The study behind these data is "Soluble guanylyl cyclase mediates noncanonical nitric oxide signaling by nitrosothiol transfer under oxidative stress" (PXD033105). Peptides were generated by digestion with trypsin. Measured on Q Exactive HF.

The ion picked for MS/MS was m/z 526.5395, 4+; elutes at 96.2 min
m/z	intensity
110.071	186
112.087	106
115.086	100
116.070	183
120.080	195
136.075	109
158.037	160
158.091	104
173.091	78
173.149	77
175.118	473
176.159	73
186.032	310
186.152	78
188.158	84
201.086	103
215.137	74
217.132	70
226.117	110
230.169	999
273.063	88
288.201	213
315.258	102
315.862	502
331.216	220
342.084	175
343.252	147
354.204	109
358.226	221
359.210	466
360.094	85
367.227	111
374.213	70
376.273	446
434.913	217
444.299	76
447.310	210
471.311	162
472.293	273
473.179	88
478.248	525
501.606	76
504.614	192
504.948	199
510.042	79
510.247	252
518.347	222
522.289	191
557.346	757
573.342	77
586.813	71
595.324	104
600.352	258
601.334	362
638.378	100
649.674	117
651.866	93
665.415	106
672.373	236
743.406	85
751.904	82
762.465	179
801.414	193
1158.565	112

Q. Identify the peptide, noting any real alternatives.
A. [TMT6plex]-ELEAELEDERK[TMT6plex]QR (confidence 99%)

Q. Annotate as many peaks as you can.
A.
- 230.169: whole tag
- 315.862: y5+++
- 175.118: y1+
- 359.210: b1+
- 601.334: b3+
- 472.293: b2+
- 672.373: b4+
- 331.216: a1+
- 434.913: y8+++
- 801.414: b5+
- 1158.565: b8+
- 354.204: y6+++
- 112.087: immonium R-NH3
- 158.091: y1-NH3+
- 595.324: y7++
- 651.866: y8++
- 751.904: y10++
- 573.342: a3+
- 444.299: a2+
- 501.606: y10+++
- 586.813: y7-NH3++

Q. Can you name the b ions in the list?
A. b1, b2, b3, b4, b5 and b8.

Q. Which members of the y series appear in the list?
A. y1, y5, y6, y7, y8 and y10.